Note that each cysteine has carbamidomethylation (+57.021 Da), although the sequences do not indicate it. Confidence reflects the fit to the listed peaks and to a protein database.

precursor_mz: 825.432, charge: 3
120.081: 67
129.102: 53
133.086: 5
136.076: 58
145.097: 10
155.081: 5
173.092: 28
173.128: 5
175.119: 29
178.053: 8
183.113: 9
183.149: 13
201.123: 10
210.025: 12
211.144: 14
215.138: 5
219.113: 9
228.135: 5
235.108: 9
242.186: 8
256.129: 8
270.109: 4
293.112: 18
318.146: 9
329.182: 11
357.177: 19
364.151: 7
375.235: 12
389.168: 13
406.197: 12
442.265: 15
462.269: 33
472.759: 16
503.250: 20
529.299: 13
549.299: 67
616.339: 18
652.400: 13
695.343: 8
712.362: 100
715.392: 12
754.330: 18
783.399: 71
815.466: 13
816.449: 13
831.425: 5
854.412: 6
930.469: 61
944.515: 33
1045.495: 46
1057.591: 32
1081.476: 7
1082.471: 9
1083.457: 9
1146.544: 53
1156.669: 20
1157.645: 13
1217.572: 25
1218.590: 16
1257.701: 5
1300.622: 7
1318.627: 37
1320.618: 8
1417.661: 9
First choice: IKAEPLYELVTATDFAYSSTVR [0.99]
Mods: none | Chemical formula: C113H176N26O36 | Monoisotopic mass: 2473.2741 Da | Intensity explained: 80% | Bond coverage: 17 of 21 | Source protein: MACPF domain-containing protein (DNER, A0ABI8A6C1) | Residues whose order the peaks leave open: I1-K2, A3-E4, P5-L6, T20-V21
Matched peaks:
120.081 imm(F)
136.076 imm(Y)
145.097 int. TA-CO
155.081 int. TA-H2O
173.092 int. TA
173.128 int. VT-CO
175.119 y1
183.113 int. VT-H2O
183.149 int. PL-CO
201.123 int. VT
211.144 int. PL
219.113 int. FA
235.108 int. AY
242.186 b2
293.112 int. YE
329.182 int. KAE
364.151 int. TDF
375.235 y3
389.168 int. TATD
406.197 int. LYE
442.265 b4
462.269 y4
472.759 b8^2
503.250 int. EPLY
529.299 b9^2
549.299 y5
652.400 b6
695.343 y6-NH3
712.362 y6
715.392 b13^2
783.399 y7
815.466 b7
930.469 y8
944.515 b8
1045.495 y9
1057.591 b9
1146.544 y10
1156.669 b10
1217.572 y11
1257.701 b11
1300.622 y12-H2O
1318.627 y12

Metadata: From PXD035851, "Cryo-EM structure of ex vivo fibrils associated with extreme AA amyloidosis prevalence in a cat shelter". Species: Felis catus. Experimental condition: strain: domestic short hair; material: kidney; health: AA amyloidosis with renal failure; setting: animal shelter. Enzyme: trypsin. The instrument was Q Exactive, and the fragmentation method was HCD.